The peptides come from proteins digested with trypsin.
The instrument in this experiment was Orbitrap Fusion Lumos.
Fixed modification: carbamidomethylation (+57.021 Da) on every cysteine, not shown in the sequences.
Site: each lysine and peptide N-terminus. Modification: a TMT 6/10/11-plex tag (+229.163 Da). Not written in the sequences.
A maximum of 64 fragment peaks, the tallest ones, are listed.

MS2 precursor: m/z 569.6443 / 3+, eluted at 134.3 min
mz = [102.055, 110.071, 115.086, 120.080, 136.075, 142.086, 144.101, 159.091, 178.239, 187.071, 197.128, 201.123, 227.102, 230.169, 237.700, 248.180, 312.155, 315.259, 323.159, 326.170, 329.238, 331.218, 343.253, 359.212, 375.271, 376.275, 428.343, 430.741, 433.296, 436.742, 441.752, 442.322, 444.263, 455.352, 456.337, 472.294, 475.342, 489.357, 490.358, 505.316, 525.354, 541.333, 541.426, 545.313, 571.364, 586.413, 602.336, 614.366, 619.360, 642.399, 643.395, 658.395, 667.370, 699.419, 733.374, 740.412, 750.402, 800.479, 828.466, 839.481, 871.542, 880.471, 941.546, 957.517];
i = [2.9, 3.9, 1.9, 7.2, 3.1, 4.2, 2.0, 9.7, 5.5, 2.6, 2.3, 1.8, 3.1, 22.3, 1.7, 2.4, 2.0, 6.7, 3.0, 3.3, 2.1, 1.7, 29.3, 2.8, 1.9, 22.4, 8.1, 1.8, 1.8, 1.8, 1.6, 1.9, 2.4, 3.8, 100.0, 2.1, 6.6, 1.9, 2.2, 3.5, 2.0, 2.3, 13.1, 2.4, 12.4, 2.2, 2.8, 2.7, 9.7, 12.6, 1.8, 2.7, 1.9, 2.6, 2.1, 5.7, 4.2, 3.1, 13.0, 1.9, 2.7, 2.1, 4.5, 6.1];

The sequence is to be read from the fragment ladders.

Precursor m/z 569.6443 at 3+ works out to 1705.911 Da neutral mass.

y series, C-terminal end first, starting from the mass of water plus a proton (19.018):
y1 376.275: +357.257 = K(+229.16)
y2 505.316: +129.041 = E
y3 619.360: +114.044 = N
y4 750.402: +131.042 = M
Step from the final y ion to the whole peptide (MH+): 956.52 = a gap, not read here

Reading the b ions from the N-terminus, with a proton (1.007) as the start:
b1 343.253: +342.246 = L/I with the terminal +229.16
b2 456.337: +113.084 = L/I
b3 571.364: +115.027 = D
b4 642.399: +71.035 = A
b6 957.517: +315.118 = a gap that may be E + W (this step gives no order)

What the steps support is LLDA(315.118 Da)MNEK; they leave the rest open. Leu and Ile weigh the same, so both are written L.

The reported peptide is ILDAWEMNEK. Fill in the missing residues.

Gap 315.118 -> WE (315.122)
Total: 1705.911 Da calculated, 1705.911 Da from the precursor.

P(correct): 99%
Peaks accounted for: 102.055 [Imm-E]; 159.091 [Imm-W]; 187.071 [int. DA]; 230.169 [whole tag]; 315.259 [a1+]; 343.253 [b1+]; 376.275 [y1+]; 428.343 [a2+]; 456.337 [b2+]; 505.316 [y2+]; 571.364 [b3+]; 602.336 [y3-NH3+]; 619.360 [y3+]; 642.399 [b4+]; 733.374 [y4-NH3+]; 750.402 [y4+]; 957.517 [b6+]